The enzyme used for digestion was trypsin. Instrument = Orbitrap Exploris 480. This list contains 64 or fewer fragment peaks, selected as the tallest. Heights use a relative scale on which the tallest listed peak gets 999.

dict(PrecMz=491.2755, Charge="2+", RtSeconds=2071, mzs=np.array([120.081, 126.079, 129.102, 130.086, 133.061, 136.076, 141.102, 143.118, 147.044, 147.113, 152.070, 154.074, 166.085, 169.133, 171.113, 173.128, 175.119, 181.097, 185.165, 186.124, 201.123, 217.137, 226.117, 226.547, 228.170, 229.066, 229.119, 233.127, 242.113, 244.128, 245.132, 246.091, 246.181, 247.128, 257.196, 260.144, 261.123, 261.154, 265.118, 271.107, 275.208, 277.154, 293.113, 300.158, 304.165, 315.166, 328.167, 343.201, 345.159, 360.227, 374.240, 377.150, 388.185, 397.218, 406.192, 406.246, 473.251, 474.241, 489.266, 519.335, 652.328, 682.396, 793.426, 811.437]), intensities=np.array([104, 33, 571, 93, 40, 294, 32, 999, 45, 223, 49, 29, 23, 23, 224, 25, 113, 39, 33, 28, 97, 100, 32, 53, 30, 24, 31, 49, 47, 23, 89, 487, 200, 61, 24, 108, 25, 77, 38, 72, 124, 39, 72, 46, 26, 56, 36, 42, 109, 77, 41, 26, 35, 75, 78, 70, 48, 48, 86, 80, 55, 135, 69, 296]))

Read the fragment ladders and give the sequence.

With a charge of 2+, the precursor at m/z 491.2755 amounts to 980.536 Da as a neutral molecule.

Take water plus a proton (19.018) as the start and read the y series from the C-terminus:
y1 147.113: +128.095 = K
y2 275.208: +128.095 = K
y3 406.246: +131.038 = M
y4 519.335: +113.089 = L/I
y5 682.396: +163.061 = Y
y6 811.437: +129.041 = E
Going from the last y ion to the whole peptide (MH+): 170.11 = a mass that would fit A + V, or G + L/I

Here is the b series, read from the N-terminus and starting from a proton (1.007):
b2 171.113: +170.106 = a mass that would fit A + V, or G + L/I
b3 300.158: +129.045 = E

These singly charged ions give only part of the sequence: (170.106 Da)EYLMKK. Mass does not tell L from I, so L stands for either.

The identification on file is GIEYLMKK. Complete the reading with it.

The gap of 170.106 is GI, calculated 170.106.
The whole peptide comes to 980.536 Da, against 980.536 measured.

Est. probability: 99%
Ion assignments: a2 at 143.118 | y1-H2O at 129.102 | y6 at 811.437 | Y immonium at 136.076 | b2 at 171.113 | y1 at 147.113 | y5 at 682.396 | y2 at 275.208 | MK internal at 260.144 | LM-CO internal at 217.137 | y1-NH3 at 130.086 | LM internal at 245.132 | y4 at 519.335 | y6-H2O++ at 397.218 | EY internal at 293.113 | y3 at 406.246 | y6-H2O at 793.426 | b3 at 300.158 | YL internal at 277.154 | EY-CO internal at 265.118 | y2-H2O at 257.196